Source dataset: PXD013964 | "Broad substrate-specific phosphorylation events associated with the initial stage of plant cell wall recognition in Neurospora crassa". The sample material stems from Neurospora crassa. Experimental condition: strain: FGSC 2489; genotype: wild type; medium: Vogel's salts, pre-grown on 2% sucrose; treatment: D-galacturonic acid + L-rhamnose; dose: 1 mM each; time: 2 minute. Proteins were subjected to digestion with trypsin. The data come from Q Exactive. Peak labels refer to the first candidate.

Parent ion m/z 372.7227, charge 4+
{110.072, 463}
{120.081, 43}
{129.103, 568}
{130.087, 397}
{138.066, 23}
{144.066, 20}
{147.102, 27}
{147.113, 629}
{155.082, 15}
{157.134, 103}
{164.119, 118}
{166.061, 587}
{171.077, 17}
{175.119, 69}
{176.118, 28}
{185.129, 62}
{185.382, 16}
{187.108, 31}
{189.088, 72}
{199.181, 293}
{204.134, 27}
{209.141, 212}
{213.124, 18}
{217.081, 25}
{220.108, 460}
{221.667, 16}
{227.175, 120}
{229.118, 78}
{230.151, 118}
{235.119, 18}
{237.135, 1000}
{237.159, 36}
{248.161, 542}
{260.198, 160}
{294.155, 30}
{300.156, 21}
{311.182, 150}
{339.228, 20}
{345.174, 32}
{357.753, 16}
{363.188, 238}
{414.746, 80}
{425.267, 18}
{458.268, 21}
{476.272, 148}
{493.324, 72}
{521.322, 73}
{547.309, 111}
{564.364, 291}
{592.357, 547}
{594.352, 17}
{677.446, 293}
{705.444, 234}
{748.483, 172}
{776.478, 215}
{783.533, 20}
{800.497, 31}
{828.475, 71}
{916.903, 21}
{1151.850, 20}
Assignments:
147.113: y1
248.161: y2
363.188: y3
476.272: y4
237.135: b2
547.309: b5
414.746: b8++
129.103: y1-H2O
130.087: y1-NH3
230.151: y2-H2O
345.174: y3-H2O
209.141: a2
155.082: internal PG
157.134: internal IA-CO
185.129: internal IA
189.088: internal DT-CO
217.081: internal DT
229.118: internal LD
235.119: internal HP
300.156: internal ALD
311.182: internal PGR
521.322: internal PGRPI
592.357: internal PGRPIA
110.072: H immonium
Proposed peptide: VHPGRPIAIALDTK
Certainty: 99%
Alternatives: n/a
Formula: C67H114N20O18
Calculated mass: 1486.8620 Da
Precursor error: -0.2 ppm
Explained intensity: 61%
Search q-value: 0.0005
Protein: Pyruvate kinase (ace-8, Q7RVA8)
Species: Neurospora crassa
Observed mass: 1486.862 Da
Stretches of unproven order: V1-H2, P3-R5, P6-A8, I9-A10